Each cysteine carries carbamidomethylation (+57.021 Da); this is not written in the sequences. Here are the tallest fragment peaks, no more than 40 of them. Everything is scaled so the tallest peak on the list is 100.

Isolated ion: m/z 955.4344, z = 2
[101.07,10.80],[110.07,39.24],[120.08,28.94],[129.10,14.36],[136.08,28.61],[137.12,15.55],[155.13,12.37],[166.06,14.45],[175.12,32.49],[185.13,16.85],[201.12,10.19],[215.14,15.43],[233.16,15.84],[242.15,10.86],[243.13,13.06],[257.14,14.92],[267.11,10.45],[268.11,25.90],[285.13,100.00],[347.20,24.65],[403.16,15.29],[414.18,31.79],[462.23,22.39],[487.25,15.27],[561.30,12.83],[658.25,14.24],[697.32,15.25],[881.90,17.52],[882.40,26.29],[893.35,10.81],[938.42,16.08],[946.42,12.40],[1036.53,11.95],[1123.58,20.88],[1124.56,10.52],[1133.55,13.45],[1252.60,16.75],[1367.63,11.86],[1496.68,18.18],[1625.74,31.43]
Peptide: FHEEDESSFQLVDTAR, 0.99
Modifications: none
Calculated monoisotopic mass: 1908.8490 Da
Error: +2.8 ppm
Cleavages seen: 11 of 15
From protein: Eukaryotic translation initiation factor 3 subunit D (EIF3D, O15371)
Protein positions: 72-87
Organism: Homo sapiens
Fragment ions:
101.07,immonium Q
110.07,immonium H
120.08,immonium F
175.12,y1
242.15,int(QL)
257.14,a2
267.11,int(HE)
285.13,b2
347.20,y3
414.18,b3
462.23,y4
561.30,y5
658.25,b5
881.90,y15++
882.40,y15++ isotope
946.42,p-H2O++
1036.53,y9
1123.58,y10
1252.60,y11
1367.63,y12
1496.68,y13
1625.74,y14

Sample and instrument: The biological source of the sample is Homo sapiens. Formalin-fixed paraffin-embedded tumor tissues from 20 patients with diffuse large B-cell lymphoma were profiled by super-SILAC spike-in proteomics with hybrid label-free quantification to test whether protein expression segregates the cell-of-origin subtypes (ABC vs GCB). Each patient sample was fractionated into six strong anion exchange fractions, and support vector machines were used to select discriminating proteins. Sample conditions: material: formalin-fixed paraffin-embedded tumor tissue; clinical group: diffuse large B-cell lymphoma; mixed: patient tumor and super-SILAC cell line standard; extract: tryptic peptides, strong anion exchange fractionation. For these spectra the fragmentation method was HCD.